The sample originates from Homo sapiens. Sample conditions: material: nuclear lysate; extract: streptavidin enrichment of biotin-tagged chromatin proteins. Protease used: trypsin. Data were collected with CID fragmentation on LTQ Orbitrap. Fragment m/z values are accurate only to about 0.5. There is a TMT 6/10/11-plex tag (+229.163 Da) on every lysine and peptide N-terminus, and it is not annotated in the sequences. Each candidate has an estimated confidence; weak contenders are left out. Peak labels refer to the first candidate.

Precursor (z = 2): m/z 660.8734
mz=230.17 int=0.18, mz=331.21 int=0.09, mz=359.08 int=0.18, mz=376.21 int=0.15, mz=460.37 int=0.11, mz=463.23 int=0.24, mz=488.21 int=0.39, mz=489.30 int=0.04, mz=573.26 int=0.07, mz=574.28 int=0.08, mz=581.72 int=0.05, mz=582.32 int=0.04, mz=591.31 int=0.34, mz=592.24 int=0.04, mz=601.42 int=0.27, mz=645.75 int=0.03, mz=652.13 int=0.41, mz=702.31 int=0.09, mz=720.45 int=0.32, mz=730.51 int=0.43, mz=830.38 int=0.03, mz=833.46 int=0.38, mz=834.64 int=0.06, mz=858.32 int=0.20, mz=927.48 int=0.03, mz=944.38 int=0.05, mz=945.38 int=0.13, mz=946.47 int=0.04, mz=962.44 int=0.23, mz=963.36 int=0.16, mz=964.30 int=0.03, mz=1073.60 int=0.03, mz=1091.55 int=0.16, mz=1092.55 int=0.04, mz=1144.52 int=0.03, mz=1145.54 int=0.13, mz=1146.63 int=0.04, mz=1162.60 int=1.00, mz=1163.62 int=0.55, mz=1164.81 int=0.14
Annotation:
- 376.21: y1+ +K
- 463.23: y2+ +S
- 591.31: y3+ +Q
- 720.45: y4+ +E
- 833.46: y5+ +L
- 962.44: y6+ +E
- 359.08: b1+ +E
- 488.21: b2+ +E
- 601.42: b3+ +L
- 730.51: b4+ +E
- 858.32: b5+ +Q
- 945.38: b6+ +S
- 574.28: y3-NH3+
- 944.38: y6-H2O+
- 927.48: b6-H2O+
- 331.21: a1+
- 830.38: a5+
- 702.31: y4-H2O+ or a4+
- 652.13: parent-H2O++
- 489.30: b2+ iso1
- 592.24: y3+ iso1
- 834.64: y5+ iso1
- 946.47: b6+ iso1
- 963.36: y6+ iso1
Likeliest peptide: EELEQSK
Match confidence: confident, 99%
Mods: only the fixed ones
Monoisotopic mass: 1319.7338 Da
Cleavages seen: 6 of 6
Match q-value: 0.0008
Protein match: Nuclear mitotic apparatus protein 1 (NUMA1, Q14980)
Location: 1383-1389
Observed mass: 1319.732 Da
Residues whose order the peaks leave open: none